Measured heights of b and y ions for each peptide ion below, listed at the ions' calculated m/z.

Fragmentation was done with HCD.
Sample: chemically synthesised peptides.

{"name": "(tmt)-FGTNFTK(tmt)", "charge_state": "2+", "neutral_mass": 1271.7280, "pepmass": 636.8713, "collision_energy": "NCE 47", "ms2": [[376.276,100,"y1"],[377.239,79,"b1"],[434.260,70,"b2"],[477.323,67,"y2"],[535.308,40,"b3"],[624.392,29,"y3"],[649.351,74,"b4"],[738.435,12,"y4"],[796.419,13,"b5"],[896.504,12,"y6"]]}

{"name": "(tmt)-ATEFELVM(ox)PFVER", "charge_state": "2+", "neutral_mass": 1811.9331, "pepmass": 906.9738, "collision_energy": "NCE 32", "ms2": [[175.119,100,"y1"],[301.207,78,"b1"],[304.162,12,"y2"],[402.255,36,"b2"],[531.298,68,"b3"],[647.351,46,"y5"],[678.366,29,"b4"],[794.387,8,"y6"],[807.409,78,"b5"],[893.455,13,"y7"],[920.493,70,"b6"],[1006.539,8,"y8"],[1019.561,67,"b7"],[1166.596,15,"b8"]]}

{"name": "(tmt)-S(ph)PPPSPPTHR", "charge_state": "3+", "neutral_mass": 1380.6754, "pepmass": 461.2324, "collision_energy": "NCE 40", "ms2": [[175.119,61,"y1"],[255.643,15,"y4++"],[304.169,30,"y5++"],[312.178,11,"y2"],[397.169,55,"b1"],[413.226,14,"y3"],[494.221,16,"b2"],[510.278,100,"y4"],[591.274,23,"b3"],[607.331,57,"y5"],[694.363,16,"y6"],[791.416,9,"y7"]]}

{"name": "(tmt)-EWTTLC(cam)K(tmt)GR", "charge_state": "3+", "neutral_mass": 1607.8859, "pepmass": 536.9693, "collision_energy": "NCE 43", "ms2": [[175.119,71,"y1"],[232.140,14,"y2"],[295.203,8,"y3++"],[359.213,100,"b1"],[375.218,3,"y4++"],[431.760,7,"y5++"],[482.284,12,"y6++"],[532.808,15,"y7++"],[545.292,52,"b2"],[625.847,41,"y8++"],[646.340,43,"b3"],[689.384,27,"b7++"],[717.894,22,"b8++"],[747.387,38,"b4"],[749.429,13,"y4"],[860.472,10,"b5"],[862.513,11,"y5"],[963.561,12,"y6"],[1064.608,10,"y7"],[1250.688,4,"y8"]]}

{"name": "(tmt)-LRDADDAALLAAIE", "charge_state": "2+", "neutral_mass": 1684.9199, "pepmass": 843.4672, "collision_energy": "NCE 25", "ms2": [[148.060,1,"y1"],[261.145,6,"y2"],[332.182,2,"y3"],[403.219,2,"y4"],[516.303,1,"y5"],[529.277,2,"b8++"],[585.819,11,"b9++"],[614.382,2,"b3"],[642.361,24,"b10++"],[677.880,54,"b11++"],[713.399,100,"b12++"],[769.941,38,"b13++"],[800.446,2,"b5"],[915.473,3,"b6"],[1057.548,1,"b8"],[1170.632,2,"b9"],[1283.716,2,"b10"],[1354.753,2,"b11"],[1425.790,2,"b12"]]}

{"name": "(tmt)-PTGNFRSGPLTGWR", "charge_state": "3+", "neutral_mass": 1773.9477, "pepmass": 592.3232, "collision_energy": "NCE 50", "ms2": [[175.119,100,"y1"],[361.198,8,"y2"],[418.220,13,"y3"],[428.271,20,"b2"],[451.756,6,"b6++"],[485.292,27,"b3"],[495.272,4,"b7++"],[519.267,16,"y4"],[523.783,15,"b8++"],[599.335,36,"b4"],[632.352,8,"y5"],[729.404,7,"y6"],[746.403,8,"b5"],[786.426,8,"y7"],[873.458,12,"y8"]]}

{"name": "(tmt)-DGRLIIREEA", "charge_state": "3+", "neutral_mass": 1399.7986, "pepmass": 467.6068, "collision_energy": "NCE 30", "ms2": [[279.664,32,"b3++"],[336.206,5,"b4++"],[345.197,77,"b1"],[392.748,8,"b5++"],[402.219,3,"b2"],[449.290,13,"b6++"],[504.241,7,"y4"],[528.812,100,"y9++"],[617.325,20,"y5"],[656.383,2,"b9++"],[730.409,13,"y6"],[843.493,10,"y7"]]}

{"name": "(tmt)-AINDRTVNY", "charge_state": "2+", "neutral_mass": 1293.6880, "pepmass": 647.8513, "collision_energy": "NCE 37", "ms2": [[182.081,12,"y1"],[296.124,14,"y2"],[301.207,47,"b1"],[400.235,31,"b5++"],[414.291,35,"b2"],[450.759,14,"b6++"],[500.293,12,"b7++"],[528.334,35,"b3"],[557.314,33,"b8++"],[643.361,100,"b4"],[652.341,86,"y5"],[767.368,8,"y6"],[881.411,22,"y7"],[994.495,35,"y8"]]}

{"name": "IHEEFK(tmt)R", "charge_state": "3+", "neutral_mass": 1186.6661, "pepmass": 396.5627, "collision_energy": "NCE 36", "ms2": [[175.119,39,"y1"],[251.150,14,"b2"],[266.692,1,"y2++"],[340.226,15,"y3++"],[380.193,2,"b3"],[404.748,34,"y4++"],[469.269,100,"y5++"],[537.798,33,"y6++"],[679.445,1,"y3"],[937.530,2,"y5"]]}

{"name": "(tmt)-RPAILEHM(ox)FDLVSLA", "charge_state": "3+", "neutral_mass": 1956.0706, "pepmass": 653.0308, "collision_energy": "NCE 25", "ms2": [[203.139,41,"y2"],[290.171,22,"y3"],[389.239,4,"y4"],[455.290,4,"b6++"],[523.819,7,"b7++"],[597.337,7,"b8++"],[617.350,37,"y6"],[670.871,7,"b9++"],[728.384,44,"b10++"],[784.926,78,"b11++"],[834.461,100,"b12++"],[877.977,74,"b13++"]]}

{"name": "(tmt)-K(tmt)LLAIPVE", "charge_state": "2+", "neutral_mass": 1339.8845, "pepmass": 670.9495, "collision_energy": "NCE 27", "ms2": [[247.129,2,"y2"],[344.182,61,"y3"],[442.820,17,"b4++"],[457.266,4,"y4"],[499.362,100,"b5++"],[547.889,6,"b6++"],[587.428,1,"b1"],[597.423,34,"b7++"],[700.512,1,"b2"],[813.596,2,"b3"],[884.633,7,"b4"],[997.717,31,"b5"]]}

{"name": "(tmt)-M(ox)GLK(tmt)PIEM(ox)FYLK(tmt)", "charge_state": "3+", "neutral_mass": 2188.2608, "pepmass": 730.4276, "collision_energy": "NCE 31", "ms2": [[376.276,100,"y1"],[377.206,27,"b1"],[434.227,7,"b2"],[452.788,93,"b4++"],[489.360,89,"y2"],[547.311,17,"b3"],[557.857,50,"b6++"],[622.378,86,"b7++"],[643.357,8,"y8++"],[652.423,73,"y3"],[695.896,31,"b8++"],[769.430,23,"b9++"],[799.492,59,"y4"],[821.986,16,"y9++"],[850.961,17,"b10++"],[878.528,11,"y10++"],[904.569,16,"b4"],[907.039,41,"y11++"],[946.527,26,"y5"],[1075.570,24,"y6"],[1285.706,35,"y8"],[1813.070,5,"y11"]]}

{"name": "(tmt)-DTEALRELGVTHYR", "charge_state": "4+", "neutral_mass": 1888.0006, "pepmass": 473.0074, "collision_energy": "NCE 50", "ms2": [[175.119,100,"y1"],[238.124,36,"y3++"],[288.648,2,"y4++"],[338.182,97,"y2"],[345.197,47,"b1"],[446.245,32,"b2"],[475.241,38,"y3"],[522.780,20,"b7++"],[575.287,77,"b3"],[576.289,39,"y4"],[579.322,6,"b8++"],[607.833,10,"b9++"],[646.325,80,"b4"],[675.357,2,"y5"],[732.379,7,"y6"],[759.409,28,"b5"],[845.463,3,"y7"],[1044.552,1,"b7"],[1130.607,2,"y9"]]}

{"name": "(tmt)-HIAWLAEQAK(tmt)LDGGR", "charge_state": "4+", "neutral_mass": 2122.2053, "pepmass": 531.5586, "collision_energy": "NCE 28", "ms2": [[175.119,1,"y1"],[240.660,11,"b2++"],[276.179,20,"b3++"],[289.162,21,"y3"],[358.547,2,"y8+++"],[367.229,28,"b1"],[369.218,62,"b4++"],[401.561,1,"y9+++"],[404.189,6,"y4"],[425.240,2,"y10+++"],[425.760,38,"b5++"],[437.769,14,"y6++"],[461.279,15,"b6++"],[462.935,3,"y11+++"],[473.288,26,"y7++"],[480.313,13,"b2"],[517.273,7,"y5"],[524.961,4,"y12+++"],[525.800,6,"b7++"],[537.317,32,"y8++"],[551.350,44,"b3"],[589.830,2,"b8++"],[601.838,45,"y9++"],[625.348,1,"b9++"],[637.357,100,"y10++"],[693.899,26,"y11++"],[737.430,17,"b4"],[786.938,15,"y12++"],[822.457,2,"y13++"],[850.514,4,"b5"],[921.551,2,"b6"]]}